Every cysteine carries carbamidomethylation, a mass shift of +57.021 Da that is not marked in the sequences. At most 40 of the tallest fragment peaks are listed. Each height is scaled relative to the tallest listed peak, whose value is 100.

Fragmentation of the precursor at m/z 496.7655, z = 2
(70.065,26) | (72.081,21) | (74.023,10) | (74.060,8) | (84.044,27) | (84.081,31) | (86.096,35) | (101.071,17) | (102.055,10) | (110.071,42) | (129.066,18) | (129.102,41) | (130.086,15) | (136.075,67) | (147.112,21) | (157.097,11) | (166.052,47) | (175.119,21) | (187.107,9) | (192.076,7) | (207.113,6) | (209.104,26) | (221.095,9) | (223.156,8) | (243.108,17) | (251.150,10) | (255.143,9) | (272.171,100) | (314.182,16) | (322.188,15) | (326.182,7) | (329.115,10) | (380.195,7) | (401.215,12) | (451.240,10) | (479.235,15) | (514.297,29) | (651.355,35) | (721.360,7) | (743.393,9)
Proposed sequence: AGGGVHIEPR, almost certain
Modified residues: none; Molecular formula: C42H69N15O13; Calculated mass: 991.5199 Da; Bond coverage: 7 of 9; From protein: NADH dehydrogenase [ubiquinone] 1 beta subcomplex subunit 2, mitochondrial (NDUFB2, O95178); Position in protein: 34-43; Taxon: Homo sapiens; Precursor neutral mass: 991.516 Da; Specificity: one end was not made by the enzyme
Peaks accounted for: 175.12 (y1), 272.17 (y2), 401.22 (y3), 514.30 (y4), 651.36 (y5), 326.18 (y5²⁺), 129.07 (b2), 243.11 (b4), 479.24 (b6), 721.36 (b8), 255.14 (y2-NH3), 101.07 (a2), 451.24 (a6), 129.10 (GV-CO internal), 157.10 (GV internal), 223.16 (HI-CO internal), 251.15 (HI internal), 380.20 (HIE internal), 70.07 (immonium P), 72.08 (immonium V), 84.04 (immonium E-H2O), 86.10 (immonium L/I), 102.06 (immonium E), 110.07 (immonium H)

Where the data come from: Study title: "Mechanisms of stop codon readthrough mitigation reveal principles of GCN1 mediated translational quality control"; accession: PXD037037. Species in the dataset: Caenorhabditis elegans and Homo sapiens. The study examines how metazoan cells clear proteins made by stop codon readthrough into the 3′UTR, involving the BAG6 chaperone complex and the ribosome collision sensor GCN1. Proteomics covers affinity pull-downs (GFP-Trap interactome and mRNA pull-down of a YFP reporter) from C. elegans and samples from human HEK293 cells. The peptides result from digestion with trypsin. The mass spectrometer used was Q Exactive HF, with HCD as the fragmentation method.